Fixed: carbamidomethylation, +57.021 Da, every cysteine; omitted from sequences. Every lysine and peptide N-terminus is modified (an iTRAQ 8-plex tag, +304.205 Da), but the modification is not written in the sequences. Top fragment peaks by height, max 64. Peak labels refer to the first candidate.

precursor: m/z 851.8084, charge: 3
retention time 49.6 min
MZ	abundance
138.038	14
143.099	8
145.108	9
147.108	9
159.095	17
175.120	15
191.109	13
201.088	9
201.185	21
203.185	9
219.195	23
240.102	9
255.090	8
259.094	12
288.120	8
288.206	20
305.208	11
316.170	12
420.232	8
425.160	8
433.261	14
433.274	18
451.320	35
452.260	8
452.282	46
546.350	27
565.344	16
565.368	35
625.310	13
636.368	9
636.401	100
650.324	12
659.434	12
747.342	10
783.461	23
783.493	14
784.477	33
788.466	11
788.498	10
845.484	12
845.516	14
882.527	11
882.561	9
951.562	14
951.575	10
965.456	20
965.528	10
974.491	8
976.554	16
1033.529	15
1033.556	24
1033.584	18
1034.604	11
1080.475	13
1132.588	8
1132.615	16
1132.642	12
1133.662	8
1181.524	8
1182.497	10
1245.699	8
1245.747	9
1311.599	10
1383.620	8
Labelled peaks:
b1+	433.274
y1+	451.320
b2+	546.350
b3+	659.434
b5+	845.516
y5+	965.528
b6+	976.554
b7+	1033.556
b8+	1132.642
b9+	1245.699
Putative peptide: QLLEGMGVLLTEEEQQK, probability 99%
Modifications: only the fixed ones
Chemical formula: C97[13C]14H189N27[15N]2O36S
Explained intensity: 18%
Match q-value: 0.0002
Stretches of unproven order: E4-G5, L10-E12, E13-Q16

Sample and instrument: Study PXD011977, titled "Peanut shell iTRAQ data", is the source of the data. The material is from Arachis hypogaea. Recorded for this sample: run type: fraction series; material: shell; extract: high-pH reversed-phase peptide fraction; itraq channels: mixed treatment conditions. The peptides come from proteins digested with trypsin. Measurements were performed with TripleTOF 5600 as the instrument.